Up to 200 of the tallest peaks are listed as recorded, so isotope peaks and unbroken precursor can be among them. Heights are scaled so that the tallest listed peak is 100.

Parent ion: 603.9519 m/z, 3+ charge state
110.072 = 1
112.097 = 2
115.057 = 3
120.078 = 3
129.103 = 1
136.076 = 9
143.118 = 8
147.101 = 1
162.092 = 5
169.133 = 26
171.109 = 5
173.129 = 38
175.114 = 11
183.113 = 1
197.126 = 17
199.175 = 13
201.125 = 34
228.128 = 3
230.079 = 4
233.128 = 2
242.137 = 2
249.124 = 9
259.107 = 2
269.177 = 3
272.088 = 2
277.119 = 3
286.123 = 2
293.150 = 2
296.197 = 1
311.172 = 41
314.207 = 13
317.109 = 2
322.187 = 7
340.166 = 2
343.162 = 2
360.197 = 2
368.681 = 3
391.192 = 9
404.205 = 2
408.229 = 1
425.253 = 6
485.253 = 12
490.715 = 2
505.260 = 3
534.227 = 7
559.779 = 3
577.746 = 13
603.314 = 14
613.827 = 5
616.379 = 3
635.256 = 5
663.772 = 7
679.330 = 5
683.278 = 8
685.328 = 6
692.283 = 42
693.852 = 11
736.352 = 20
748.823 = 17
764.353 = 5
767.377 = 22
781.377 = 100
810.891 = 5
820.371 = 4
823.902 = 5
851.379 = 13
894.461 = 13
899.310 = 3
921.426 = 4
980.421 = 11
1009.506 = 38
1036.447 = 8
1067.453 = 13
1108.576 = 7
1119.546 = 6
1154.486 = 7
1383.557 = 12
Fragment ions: 322.19 is y2, 485.25 is y3, 679.33 is y4, 340.17 is y4 2+, 736.35 is y5, 368.68 is y5 2+, 851.38 is y6, 980.42 is y7, 490.72 is y7 2+, 1067.45 is y8, 534.23 is y8 2+, 1154.49 is y9, 577.75 is y9 2+, 635.26 is y10 2+, 663.77 is y11 2+, 1383.56 is y12, 692.28 is y12 2+, 748.82 is y13 2+, 201.13 is b2, 314.21 is b3, 683.28 is y12-H2O 2+, 183.11 is b2-H2O, 296.20 is b3-H2O, 173.13 is a2, 230.08 is internal-GGD, 317.11 is internal-GGDS, 343.16 is internal-LGGD, 110.07 is immonium H, 136.08 is immonium Y
Rank 1: SLLLGGDSSEDGH(+57.02)YFR (prob. 90%)
Modifications: carbamidomethylation on H13
Chemical formula: C78H116N22O28
Theoretical neutral mass: 1808.8329 Da
Explained intensity: 41%
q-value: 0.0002
Protein: Pappalysin-2 (PAPPA2, Q9BXP8)
Residues: 405-420
Observed mass: 1808.834 Da

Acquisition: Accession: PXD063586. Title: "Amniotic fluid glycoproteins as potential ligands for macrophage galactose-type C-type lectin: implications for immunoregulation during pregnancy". The biological material was derived from Homo sapiens. The study tests whether human amniotic fluid glycoproteins bind the macrophage galactose-type C-type lectin (MGL, CLEC10A), a possible immunoregulatory route during pregnancy. Amniotic fluid proteins were isolated by MGL pull-down and by the GalNAc-binding lectins WFL and VVL, and identified by LC-MS/MS. MGL-isolated proteins were also separated by gel into fractions. Sample details: material: amniotic fluid. Cleavage enzyme: trypsin. MS instrument: Orbitrap Exploris 480.